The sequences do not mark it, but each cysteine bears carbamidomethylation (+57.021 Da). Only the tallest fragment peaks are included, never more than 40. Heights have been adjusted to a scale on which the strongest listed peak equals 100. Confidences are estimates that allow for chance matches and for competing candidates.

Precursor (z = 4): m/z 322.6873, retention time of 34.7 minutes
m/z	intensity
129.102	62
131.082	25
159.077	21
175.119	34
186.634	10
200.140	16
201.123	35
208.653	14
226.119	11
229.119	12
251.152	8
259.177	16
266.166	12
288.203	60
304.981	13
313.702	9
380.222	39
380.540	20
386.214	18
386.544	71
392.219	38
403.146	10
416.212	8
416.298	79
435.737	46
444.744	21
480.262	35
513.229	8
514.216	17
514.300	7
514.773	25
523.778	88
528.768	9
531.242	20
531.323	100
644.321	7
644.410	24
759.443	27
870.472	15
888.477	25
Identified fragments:
mz,ion
175.119,y1
288.203,y2
416.298,y3
208.653,y3^2
531.323,y4
266.166,y4^2
644.410,y5
759.443,y6
380.222,y6^2
888.477,y7
444.744,y7^2
480.262,y8^2
523.778,y9^2
392.219,y10^3
644.321,b6
200.140,y3-NH3^2
514.300,y4-NH3
313.702,y5-H2O^2
870.472,y7-H2O
435.737,y7-H2O^2
514.773,y9-H2O^2
131.082,int SA-CO
159.077,int SA
201.123,int DL-CO
229.119,int DL
403.146,int SAED
416.212,int KSAE
Candidate sequences:
- IKSAEDLDKLR: 99%
Modifications: none | Chemical formula: C55H98N16O19 | Calculated monoisotopic mass: 1286.7194 Da | Precursor error: +0.5 ppm | Explained intensity: 75% | Cleavages seen: 10 of 10 | Measured neutral mass: 1286.720 Da | Residues the ladder does not order: none

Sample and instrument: The biological source of the sample is Homo sapiens. Which fragmentation method? HCD.